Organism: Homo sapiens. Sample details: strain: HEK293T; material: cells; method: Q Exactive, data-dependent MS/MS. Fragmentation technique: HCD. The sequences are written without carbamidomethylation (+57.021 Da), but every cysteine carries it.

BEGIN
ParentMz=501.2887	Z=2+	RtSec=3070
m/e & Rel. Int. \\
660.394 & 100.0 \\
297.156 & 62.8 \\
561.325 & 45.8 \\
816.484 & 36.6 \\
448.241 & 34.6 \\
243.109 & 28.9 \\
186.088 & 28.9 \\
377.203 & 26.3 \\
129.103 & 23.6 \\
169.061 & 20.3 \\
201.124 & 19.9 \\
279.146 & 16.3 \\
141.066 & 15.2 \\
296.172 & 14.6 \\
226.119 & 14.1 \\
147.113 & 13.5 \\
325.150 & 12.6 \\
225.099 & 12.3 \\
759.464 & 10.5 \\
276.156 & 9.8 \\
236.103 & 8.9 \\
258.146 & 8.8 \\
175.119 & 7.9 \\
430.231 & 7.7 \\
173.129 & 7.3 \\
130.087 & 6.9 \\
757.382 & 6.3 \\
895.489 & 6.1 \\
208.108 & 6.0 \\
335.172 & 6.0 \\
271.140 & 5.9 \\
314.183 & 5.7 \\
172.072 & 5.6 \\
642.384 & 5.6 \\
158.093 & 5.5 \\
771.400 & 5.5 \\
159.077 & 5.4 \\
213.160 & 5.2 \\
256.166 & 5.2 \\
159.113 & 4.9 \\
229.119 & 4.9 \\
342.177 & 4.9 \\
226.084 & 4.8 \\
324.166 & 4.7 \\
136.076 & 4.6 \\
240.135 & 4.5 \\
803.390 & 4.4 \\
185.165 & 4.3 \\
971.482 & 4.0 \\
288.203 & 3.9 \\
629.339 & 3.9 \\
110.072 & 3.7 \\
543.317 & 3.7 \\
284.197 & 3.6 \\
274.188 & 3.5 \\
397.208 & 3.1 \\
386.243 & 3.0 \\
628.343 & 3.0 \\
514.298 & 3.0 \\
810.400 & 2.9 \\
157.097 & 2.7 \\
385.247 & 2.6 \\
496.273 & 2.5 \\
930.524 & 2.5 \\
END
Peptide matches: {"ANGVVLATEK": "90%"}
Formula: C43H76N12O15
Theoretical neutral mass: 1000.5553 Da
Explained intensity: 66%
Cleavages seen: 9 of 9
Species: Homo sapiens
Measured neutral mass: 1000.563 Da
Order not fixed by the main ion series: none
Annotated peaks:
| m/z | ion |
|---|---|
| 147.113 | y1 |
| 276.156 | y2 |
| 377.203 | y3 |
| 448.241 | y4 |
| 561.325 | y5 |
| 660.394 | y6 |
| 759.464 | y7 |
| 816.484 | y8 |
| 930.524 | y9 |
| 186.088 | b2 |
| 243.109 | b3 |
| 342.177 | b4 |
| 129.103 | y1-H2O |
| 130.087 | y1-NH3 |
| 258.146 | y2-H2O |
| 430.231 | y4-H2O |
| 543.317 | y5-H2O |
| 642.384 | y6-H2O |
| 169.061 | b2-NH3 |
| 225.099 | b3-H2O |
| 226.084 | b3-NH3 |
| 324.166 | b4-H2O |
| 325.150 | b4-NH3 |
| 158.093 | a2 |
| 314.183 | a4 |
| 157.097 | internal GV |
| 172.072 | internal NG |
| 185.165 | internal VL-CO |
| 213.160 | internal VL |
| 256.166 | internal GVV |
| 271.140 | internal NGV |
| 284.197 | internal VLA |
| 385.247 | internal VLAT |